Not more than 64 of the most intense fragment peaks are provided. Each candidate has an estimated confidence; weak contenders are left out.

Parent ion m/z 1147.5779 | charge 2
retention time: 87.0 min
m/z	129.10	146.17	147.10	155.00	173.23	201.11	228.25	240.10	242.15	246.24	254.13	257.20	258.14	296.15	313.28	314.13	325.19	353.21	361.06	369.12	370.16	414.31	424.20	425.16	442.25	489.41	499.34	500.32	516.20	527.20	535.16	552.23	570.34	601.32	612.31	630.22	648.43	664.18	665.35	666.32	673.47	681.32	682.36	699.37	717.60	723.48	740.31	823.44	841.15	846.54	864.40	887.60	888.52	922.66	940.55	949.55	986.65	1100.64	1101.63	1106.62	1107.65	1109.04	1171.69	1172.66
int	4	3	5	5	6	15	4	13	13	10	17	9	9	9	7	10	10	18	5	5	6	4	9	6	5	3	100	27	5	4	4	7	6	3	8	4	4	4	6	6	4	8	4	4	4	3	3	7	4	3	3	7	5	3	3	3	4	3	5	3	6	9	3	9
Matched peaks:
147.10,y1 +K
246.24,y2 +V
499.34,y5 +PGV
612.31,y6 +I
887.60,y8 +M[+15.9949]Q
986.65,y9 +V
1100.64,y10 +N
1171.69,y11 +A
201.11,b2 +EA
314.13,b3 +L
442.25,b4 +Q
570.34,b5 +Q
699.37,b6 +E
846.54,b7 +F
129.10,y1-H2O
228.25,y2-H2O
723.48,y7-NH3
296.15,b3-H2O
424.20,b4-H2O
552.23,b5-H2O
681.32,b6-H2O
1106.62,b9-NH3
173.23,a2
414.31,a4
500.32,y5 isotope
888.52,y8 isotope
Top hit: EALQQEFNYANVM[+15.9949]QIPGVVK (0.99)
Modified residues: oxidation on M13 | Calculated mass: 2293.1413 Da | Intensity explained: 54% | Bonds covered: 14 of 19 | From protein: Large ribosomal subunit protein uL5 (rplE, A0QSG1) | Protein positions: 21-40 | Organism: Mycolicibacterium smegmatis | Order not shown by the fragments: E1-A2, N8-Y9, M13-Q14, P16-V18

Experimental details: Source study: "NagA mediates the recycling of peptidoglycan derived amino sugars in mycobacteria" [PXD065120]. The sample analysed here came from Mycolicibacterium smegmatis. Recorded for this sample: material: whole cells; medium: Middlebrook 7H9; time: mid-exponential phase (OD600 0.8); genotype: nagA deletion mutant. Proteins were subjected to digestion with trypsin. The mass spectrometer was Orbitrap Fusion. Low-resolution MS/MS; allow 0.5 m/z on fragment masses.